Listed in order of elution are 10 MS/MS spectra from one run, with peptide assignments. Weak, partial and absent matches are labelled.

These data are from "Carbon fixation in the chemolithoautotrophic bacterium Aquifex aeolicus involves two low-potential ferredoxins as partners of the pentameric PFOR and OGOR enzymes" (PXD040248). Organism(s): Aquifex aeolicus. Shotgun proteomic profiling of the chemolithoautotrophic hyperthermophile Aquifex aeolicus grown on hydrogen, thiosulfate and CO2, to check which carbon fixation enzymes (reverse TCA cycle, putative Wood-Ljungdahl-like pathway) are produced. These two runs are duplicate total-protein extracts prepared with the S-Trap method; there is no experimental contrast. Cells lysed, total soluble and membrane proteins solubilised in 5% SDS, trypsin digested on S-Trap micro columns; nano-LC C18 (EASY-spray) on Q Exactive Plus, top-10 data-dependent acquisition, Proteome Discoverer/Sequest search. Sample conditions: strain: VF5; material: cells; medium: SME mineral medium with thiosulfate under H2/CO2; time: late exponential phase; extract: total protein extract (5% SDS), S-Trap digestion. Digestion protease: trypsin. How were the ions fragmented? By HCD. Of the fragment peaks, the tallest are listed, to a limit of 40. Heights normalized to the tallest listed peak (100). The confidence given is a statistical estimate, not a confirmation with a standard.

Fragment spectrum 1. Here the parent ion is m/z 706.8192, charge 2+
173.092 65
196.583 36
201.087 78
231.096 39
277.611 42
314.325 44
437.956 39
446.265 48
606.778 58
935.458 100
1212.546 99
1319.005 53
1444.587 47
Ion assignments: 935.458 [y7], 1212.546 [y9], 201.087 [b2], 173.092 [a2], 606.778 [y9++]
Ranked matches:
1. AENYSEEEWKK, 60%
Observed mass: 1411.624 Da

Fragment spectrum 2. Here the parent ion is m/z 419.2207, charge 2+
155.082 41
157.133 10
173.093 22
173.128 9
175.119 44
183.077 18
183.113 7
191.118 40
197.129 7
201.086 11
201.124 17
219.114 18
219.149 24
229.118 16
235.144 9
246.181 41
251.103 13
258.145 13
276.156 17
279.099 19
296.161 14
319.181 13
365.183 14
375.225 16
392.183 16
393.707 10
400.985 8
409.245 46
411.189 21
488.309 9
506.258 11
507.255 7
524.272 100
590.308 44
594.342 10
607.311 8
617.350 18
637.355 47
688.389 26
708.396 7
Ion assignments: 524.272 [y4], 637.355 [y5], 409.245 [y3], 246.181 [y2], 173.093 [a2], 411.189 [b4-H2O], 279.099 [internal-DY], 183.077 [b2-H2O], 201.124 [internal-LD-CO], 392.183 [internal-LDY], 229.118 [internal-LD], 296.161 [b3-H2O], 319.181 [y5++], 251.103 [internal-DY-CO], 201.086 [b2], 506.258 [y4-H2O], 708.396 [y6]
Ranked matches:
1. EALDYVK, 99%
Calculated mass: 836.4280 Da
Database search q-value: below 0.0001
Observed mass: 836.427 Da
Residues whose order the peaks leave open: V6-K7
Looks chimeric with: FAEIVEK, 2+, precursor 418.23. Ions: 219.114 [b2], 276.156 [y2], 375.225 [y3], 488.309 [y4], 617.350 [y5], 688.389 [y6]

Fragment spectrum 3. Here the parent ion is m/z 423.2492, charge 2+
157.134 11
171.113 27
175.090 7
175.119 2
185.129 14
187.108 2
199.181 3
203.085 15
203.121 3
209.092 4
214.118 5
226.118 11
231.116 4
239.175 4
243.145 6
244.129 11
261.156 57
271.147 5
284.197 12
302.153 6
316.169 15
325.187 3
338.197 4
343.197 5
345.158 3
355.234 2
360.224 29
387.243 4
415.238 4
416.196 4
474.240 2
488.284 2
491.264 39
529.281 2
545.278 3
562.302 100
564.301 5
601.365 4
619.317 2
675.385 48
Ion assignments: 562.302 [y5], 261.156 [y2], 675.385 [y6], 491.264 [y4], 360.224 [y3], 171.113 [b2], 316.169 [internal-IAM], 203.085 [internal-AM], 185.129 [internal-IA], 284.197 [b3], 244.129 [y2-NH3], 157.134 [internal-IA-CO], 175.090 [internal-AM-CO], 302.153 [internal-AMV], 243.145 [y2-H2O], 214.118 [internal-VN], 343.197 [y3-NH3], 416.196 [internal-AMVN], 338.197 [y6++], 415.238 [internal-IAMV], 231.116 [internal-MV], 345.158 [internal-MVN], 203.121 [internal-MV-CO], 545.278 [y5-NH3], 355.234 [b4], 474.240 [y4-NH3]
Ranked matches:
1. GLIAMVNK, 99%
Calculated mass: 844.4841 Da
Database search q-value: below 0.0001
Observed mass: 844.484 Da
Residues whose order the peaks leave open: G1-L2, N7-K8

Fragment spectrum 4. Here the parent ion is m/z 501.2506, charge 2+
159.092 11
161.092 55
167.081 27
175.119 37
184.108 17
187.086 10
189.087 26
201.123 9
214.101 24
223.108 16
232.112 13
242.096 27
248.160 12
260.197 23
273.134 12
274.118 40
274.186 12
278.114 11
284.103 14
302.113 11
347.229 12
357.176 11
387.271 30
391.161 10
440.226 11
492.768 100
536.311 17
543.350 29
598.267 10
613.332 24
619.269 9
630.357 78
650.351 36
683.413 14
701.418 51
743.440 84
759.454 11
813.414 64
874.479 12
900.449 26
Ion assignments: 813.414 [y6], 161.092 [a2], 650.351 [y5], 900.449 [y7], 189.087 [b2], 260.197 [y2], 536.311 [y4], 391.161 [internal-NFE]
Ranked matches:
1. TSYNFELK, 99%
Calculated mass: 1000.4866 Da
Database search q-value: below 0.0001
Observed mass: 1000.487 Da
Residues whose order the peaks leave open: F5-E6, L7-K8
Looks chimeric with: QMIQDIVR, 2+, precursor 501.77. Ions: 175.119 [y1], 274.186 [y2], 387.271 [y3], 630.357 [y5], 743.440 [y6], 874.479 [y7]

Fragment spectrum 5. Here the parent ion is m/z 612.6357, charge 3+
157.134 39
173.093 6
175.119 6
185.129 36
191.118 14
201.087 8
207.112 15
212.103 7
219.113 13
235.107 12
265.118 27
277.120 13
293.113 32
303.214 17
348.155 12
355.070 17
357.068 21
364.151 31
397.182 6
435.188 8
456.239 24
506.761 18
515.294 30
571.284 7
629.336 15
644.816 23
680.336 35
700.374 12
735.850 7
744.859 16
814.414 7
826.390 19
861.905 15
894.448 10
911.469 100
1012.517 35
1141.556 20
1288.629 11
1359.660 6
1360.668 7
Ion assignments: 911.469 [y8], 157.134 [a2], 185.129 [b2], 1012.517 [y9], 680.336 [y12++], 293.113 [internal-YE], 364.151 [internal-AYE], 515.294 [y4], 265.118 [internal-YE-CO], 456.239 [y8++], 644.816 [y11++], 1141.556 [y10], 826.390 [y14++], 506.761 [y9++], 303.214 [y2], 744.859 [y13++], 207.112 [internal-AY-CO], 861.905 [y15++], 629.336 [y5], 191.118 [internal-AF-CO], 277.120 [internal-FE], 219.113 [internal-AF], 348.155 [internal-EAF], 235.107 [internal-AY], 700.374 [y6], 1288.629 [y11], 894.448 [y8-NH3], 435.188 [internal-AYEA], 201.087 [internal-EA], 735.850 [y13-H2O++], 212.103 [internal-PN], 814.414 [y7], 1360.668 [y12 isotope], 571.284 [y10++], 1359.660 [y12], 173.093 [internal-EA-CO], 397.182 [internal-PNAN]
Ranked matches:
1. IAYEAFETPNANPDRK, 99%
Calculated mass: 1834.8850 Da
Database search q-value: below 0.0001
Observed mass: 1834.885 Da
Residues whose order the peaks leave open: P13-D14, R15-K16

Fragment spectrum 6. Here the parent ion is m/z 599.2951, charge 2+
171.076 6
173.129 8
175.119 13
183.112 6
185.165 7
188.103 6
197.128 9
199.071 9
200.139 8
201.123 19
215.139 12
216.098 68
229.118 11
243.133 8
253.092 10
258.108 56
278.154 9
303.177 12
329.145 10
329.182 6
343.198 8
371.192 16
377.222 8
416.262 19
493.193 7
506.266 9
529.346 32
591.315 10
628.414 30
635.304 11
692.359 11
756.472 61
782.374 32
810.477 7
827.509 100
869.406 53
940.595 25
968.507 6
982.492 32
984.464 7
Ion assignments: 216.098 [b2], 869.406 [y7], 782.374 [y6], 982.492 [y8], 635.304 [y5], 278.154 [y2], 506.266 [y4], 199.071 [b2-NH3], 377.222 [y3], 493.193 [internal-SFEE], 329.182 [b3], 188.103 [a2]
Ranked matches:
1. TNLSFEEVMK, 99%
Calculated mass: 1196.5747 Da
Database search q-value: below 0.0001
Observed mass: 1196.576 Da
Residues whose order the peaks leave open: T1-N2, M9-K10
Looks chimeric with: GAEIAQVLIQR, 2+, precursor 599.35. Ions: 175.119 [y1], 258.108 [b3], 303.177 [y2], 371.192 [b4], 416.262 [y3], 529.346 [y4], 628.414 [y5], 756.472 [y6], 827.509 [y7], 940.595 [y8]

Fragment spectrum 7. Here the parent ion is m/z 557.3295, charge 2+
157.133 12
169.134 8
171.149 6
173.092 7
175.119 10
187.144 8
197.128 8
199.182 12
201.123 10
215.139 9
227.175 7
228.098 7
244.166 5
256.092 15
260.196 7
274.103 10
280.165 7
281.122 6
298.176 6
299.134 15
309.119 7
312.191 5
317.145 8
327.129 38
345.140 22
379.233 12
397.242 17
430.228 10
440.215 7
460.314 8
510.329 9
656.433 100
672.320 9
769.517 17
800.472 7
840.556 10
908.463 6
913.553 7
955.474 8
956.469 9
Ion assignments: 656.433 [y6], 327.129 [b4-H2O], 345.140 [b4], 769.517 [y7], 397.242 [internal-PVTV], 256.092 [b3-H2O], 201.123 [internal-VT], 840.556 [y8], 274.103 [b3], 510.329 [internal-PVTVI], 169.134 [internal-PV-CO], 197.128 [internal-PV], 460.314 [y4], 317.145 [a4], 173.092 [internal-TA], 440.215 [b5-H2O], 260.196 [y2], 280.165 [internal-PVT-H2O], 298.176 [internal-PVT]
Ranked matches:
1. DGTAIPVTVIK, 99%
Calculated mass: 1112.6441 Da
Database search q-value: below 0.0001
Observed mass: 1112.644 Da
Residues whose order the peaks leave open: D1-T3, P6-V7, T8-V9, I10-K11

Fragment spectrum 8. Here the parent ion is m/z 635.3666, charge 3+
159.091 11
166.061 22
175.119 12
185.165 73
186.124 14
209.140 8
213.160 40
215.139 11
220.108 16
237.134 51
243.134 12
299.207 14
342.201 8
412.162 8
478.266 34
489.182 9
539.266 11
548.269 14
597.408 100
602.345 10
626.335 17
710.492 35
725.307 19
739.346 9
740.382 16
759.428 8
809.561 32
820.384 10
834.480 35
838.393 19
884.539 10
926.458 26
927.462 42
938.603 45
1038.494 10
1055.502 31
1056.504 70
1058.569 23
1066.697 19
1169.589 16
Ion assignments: 597.408 [y5], 185.165 [internal-VL-CO], 237.134 [b2], 938.603 [y8], 213.160 [internal-VL], 834.480 [y14++], 710.492 [y6], 809.561 [y7], 725.307 [b6], 838.393 [b7], 1066.697 [y9], 548.269 [b9++], 299.207 [y5++], 175.119 [y1], 243.134 [internal-EI], 539.266 [b9-H2O++], 215.139 [internal-EI-CO], 602.345 [y15+++], 820.384 [b7-H2O], 489.182 [internal-TEEE], 209.140 [a2], 342.201 [internal-EVL]
Ranked matches:
1. VHTEEEIKEVLPLLVR, 99%
Calculated mass: 1903.0779 Da
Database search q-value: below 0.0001
Observed mass: 1903.078 Da
Residues whose order the peaks leave open: T3-E6, P12-V15

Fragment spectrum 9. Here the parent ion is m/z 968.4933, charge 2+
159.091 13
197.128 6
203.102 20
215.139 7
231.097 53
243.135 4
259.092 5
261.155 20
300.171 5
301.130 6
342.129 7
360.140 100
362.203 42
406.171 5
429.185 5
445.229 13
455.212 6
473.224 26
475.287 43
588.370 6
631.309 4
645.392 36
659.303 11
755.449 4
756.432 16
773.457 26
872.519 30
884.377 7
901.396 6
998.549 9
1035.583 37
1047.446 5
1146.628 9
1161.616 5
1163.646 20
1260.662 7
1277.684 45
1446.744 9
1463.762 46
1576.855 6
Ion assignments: 360.140 [b3], 231.097 [b2], 1463.762 [y12], 1277.684 [y11], 475.287 [y4], 362.203 [y3], 1035.583 [y9], 645.392 [y6], 872.519 [y8], 473.224 [b4], 773.457 [y7], 1163.646 [y10], 203.102 [a2], 261.155 [y2], 159.091 [W immonium], 445.229 [a4], 659.303 [b5], 1446.744 [y12-NH3], 342.129 [b3-H2O], 215.139 [internal-IT], 1260.662 [y11-NH3], 884.377 [b7-NH3], 901.396 [b7], 1576.855 [y13], 455.212 [b4-H2O], 197.128 [internal-IT-H2O], 588.370 [y5], 301.130 [internal-WN], 1047.446 [b8-NH3], 429.185 [internal-WNQ], 406.171 [internal-NQY], 300.171 [internal-IW], 259.092 [internal-EE], 631.309 [a5], 243.135 [internal-EI]
Ranked matches:
1. TEEIWNQYVQGIITNK, 99%
Calculated mass: 1934.9738 Da
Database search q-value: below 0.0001
Observed mass: 1934.972 Da
Residues whose order the peaks leave open: T1-E2, N15-K16

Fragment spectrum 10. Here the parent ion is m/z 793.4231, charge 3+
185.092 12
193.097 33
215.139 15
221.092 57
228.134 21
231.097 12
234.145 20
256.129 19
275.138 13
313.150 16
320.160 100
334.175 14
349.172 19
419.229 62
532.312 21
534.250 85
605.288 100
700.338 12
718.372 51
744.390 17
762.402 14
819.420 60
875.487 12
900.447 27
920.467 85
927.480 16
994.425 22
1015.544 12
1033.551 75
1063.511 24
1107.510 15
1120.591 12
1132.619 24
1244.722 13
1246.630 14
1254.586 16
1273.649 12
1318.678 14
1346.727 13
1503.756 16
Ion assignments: 605.288 [y6], 320.160 [b3], 534.250 [y5], 920.467 [y9], 1033.551 [y10], 419.229 [b4], 819.420 [y8], 221.092 [b2], 718.372 [y7], 193.097 [a2], 1132.619 [y11], 532.312 [b5], 234.145 [y2], 349.172 [y3], 744.390 [b7-H2O], 1503.756 [y15], 215.139 [internal-IT], 762.402 [b7], 1318.678 [y13], 1246.630 [b12], 231.097 [internal-TE], 875.487 [b8], 1015.544 [y10-H2O]
Ranked matches:
1. GYVVITEIGQDAVLTTLAGQDSK, 99%
Calculated mass: 2377.2377 Da
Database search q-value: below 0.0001
Observed mass: 2377.247 Da
Residues whose order the peaks leave open: G1-Y2, T6-E7, G9-Q10, D11-A12, G19-Q20, S22-K23